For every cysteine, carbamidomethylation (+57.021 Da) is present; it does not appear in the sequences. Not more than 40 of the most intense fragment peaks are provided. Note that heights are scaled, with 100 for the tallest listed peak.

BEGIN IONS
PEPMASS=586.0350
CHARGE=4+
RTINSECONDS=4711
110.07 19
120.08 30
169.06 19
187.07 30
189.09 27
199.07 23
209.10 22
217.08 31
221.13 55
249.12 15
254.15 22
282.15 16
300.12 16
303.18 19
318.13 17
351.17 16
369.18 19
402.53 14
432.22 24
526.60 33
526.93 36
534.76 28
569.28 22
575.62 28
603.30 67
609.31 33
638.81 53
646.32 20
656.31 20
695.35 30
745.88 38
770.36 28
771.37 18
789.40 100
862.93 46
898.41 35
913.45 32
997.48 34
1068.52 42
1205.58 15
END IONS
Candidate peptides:
- EGLSETFSTLAHAVQNSHEAGR [0.99]
PTMs: none | Calculated monoisotopic mass: 2340.1095 Da | Cleavages seen: 16 of 21 | Protein match: CW-type Zinc Finger protein (TGME49_232370, A0A125YTJ6) | Protein's organism: Toxoplasma gondii | Stretches of unproven order: E1-G2, L3-E5, A20-R22
Peak assignments:
immonium H: 110.07
immonium F: 120.08
b(2)-H2O: 169.06
b(2): 187.07
internal ST: 189.09
internal SE-H2O: 199.07
internal AH: 209.10
internal SE: 217.08
internal TF-CO: 221.13
internal TF: 249.12
b(3)-H2O: 282.15
internal SET-H2O: 300.12
y(3): 303.18
internal SET: 318.13
b(4)-H2O: 369.18
y(11)^3: 402.53
y(4): 432.22
y(15)^3: 526.60
y(15)^3 isotope: 526.93
y(10)^2: 534.76
y(5): 569.28
y(16)^3: 575.62
y(11)^2: 603.30
y(17)^3: 609.31
y(12)^2: 638.81
y(6): 656.31
y(13)^2: 695.35
y(14)^2: 745.88
y(7): 770.36
y(15)^2: 789.40
y(16)^2: 862.93
y(8): 898.41
y(17)^2: 913.45
y(9): 997.48
y(10): 1068.52
y(11): 1205.58

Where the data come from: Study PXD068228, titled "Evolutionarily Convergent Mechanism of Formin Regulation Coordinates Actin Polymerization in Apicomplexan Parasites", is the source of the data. The sample originates from Toxoplasma gondii ME49. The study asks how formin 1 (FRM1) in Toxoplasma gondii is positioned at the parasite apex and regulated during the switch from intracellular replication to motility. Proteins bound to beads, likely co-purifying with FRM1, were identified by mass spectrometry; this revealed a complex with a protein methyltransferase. Recorded for this sample: strain: ME49; extract: in-gel tryptic digest. Cleaved with trypsin. The measurements were made on Orbitrap Eclipse.